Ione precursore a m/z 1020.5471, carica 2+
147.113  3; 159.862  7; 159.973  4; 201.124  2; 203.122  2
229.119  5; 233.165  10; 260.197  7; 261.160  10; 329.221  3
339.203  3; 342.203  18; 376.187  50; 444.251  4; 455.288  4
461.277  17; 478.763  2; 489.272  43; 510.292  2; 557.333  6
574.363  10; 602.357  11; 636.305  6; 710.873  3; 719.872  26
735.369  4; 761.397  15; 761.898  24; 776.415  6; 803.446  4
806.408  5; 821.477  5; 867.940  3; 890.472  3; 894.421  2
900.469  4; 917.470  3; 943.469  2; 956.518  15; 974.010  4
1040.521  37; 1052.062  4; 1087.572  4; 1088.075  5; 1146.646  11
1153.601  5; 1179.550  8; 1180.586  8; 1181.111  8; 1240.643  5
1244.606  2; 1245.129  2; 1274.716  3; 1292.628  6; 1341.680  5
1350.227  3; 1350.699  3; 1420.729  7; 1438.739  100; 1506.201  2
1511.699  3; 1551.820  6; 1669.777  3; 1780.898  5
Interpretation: FIDLLPTSLPHAVTC(+57.02)DIK
Estimated confidence: firm, 99%
Backbone bonds with an ion: 14 of 17; From protein: Cytochrome P450 2C29 (Cyp2c29, Q64458); Taxon: Mus musculus
Marked peaks: {"y1+": 147.113, "int SL": 201.124, "int ID": 229.119, "a2+": 233.165, "y2+": 260.197, "b2+": 261.160, "int IDL": 342.203, "b3+": 376.187, "int IDLL": 455.288, "a4+": 461.277, "b4+": 489.272, "a5+": 574.363, "b5+": 602.357, "y5+": 636.305, "y13-H2O++": 710.873, "y13++": 719.872, "y6+": 735.369, "y14++": 776.415, "y7+": 806.408, "y16++": 890.472, "y8+": 943.469, "y9+": 1040.521, "y10+": 1153.601, "y11+": 1240.643, "y12+": 1341.680, "y13-H2O+": 1420.729, "y13+": 1438.739, "y14+": 1551.820, "b16+": 1780.898}

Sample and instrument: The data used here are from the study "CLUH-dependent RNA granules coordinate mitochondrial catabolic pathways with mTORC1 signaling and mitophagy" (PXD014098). Sample source (organism): Mus musculus. The sample: material: primary hepatocytes; genotype: liver-specific Cluh knockout. The digestion used trypsin. Instrument: Q Exactive (fragmentation by HCD).